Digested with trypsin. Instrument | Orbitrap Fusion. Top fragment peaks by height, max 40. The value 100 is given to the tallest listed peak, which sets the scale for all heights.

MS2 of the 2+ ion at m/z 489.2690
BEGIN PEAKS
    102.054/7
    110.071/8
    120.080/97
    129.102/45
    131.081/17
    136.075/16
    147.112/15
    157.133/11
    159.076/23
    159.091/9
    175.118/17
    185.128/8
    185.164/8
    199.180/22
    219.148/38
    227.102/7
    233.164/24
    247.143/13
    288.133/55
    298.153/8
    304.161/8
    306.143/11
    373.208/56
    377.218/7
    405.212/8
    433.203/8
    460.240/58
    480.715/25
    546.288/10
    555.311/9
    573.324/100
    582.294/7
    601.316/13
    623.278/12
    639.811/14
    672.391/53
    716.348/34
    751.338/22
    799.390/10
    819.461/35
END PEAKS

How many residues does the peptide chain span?
9 residues long.

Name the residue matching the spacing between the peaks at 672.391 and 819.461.
Difference 147.070, in line with phenylalanine (F) (residue mass 147.068).

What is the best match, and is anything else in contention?
GTFVLSPEK (prob. 99%)

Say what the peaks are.
147.11 y1 | 373.21 y3 | 460.24 y4 | 573.32 y5 | 672.39 y6 | 819.46 y7 | 159.08 b2 | 306.14 b3 | 405.21 b4 | 129.10 y1-H2O | 555.31 y5-H2O | 288.13 b3-H2O | 131.08 a2 | 377.22 a4 | 219.15 int. FV-CO | 227.10 int. PE | 247.14 int. FV | 102.05 immonium E | 120.08 immonium F

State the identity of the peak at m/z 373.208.
Peak m/z 373.208 -> y3: the last 3 residues (PEK), charge 1+.

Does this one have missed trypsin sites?
None.

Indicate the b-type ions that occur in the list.
b2, b3 and b4.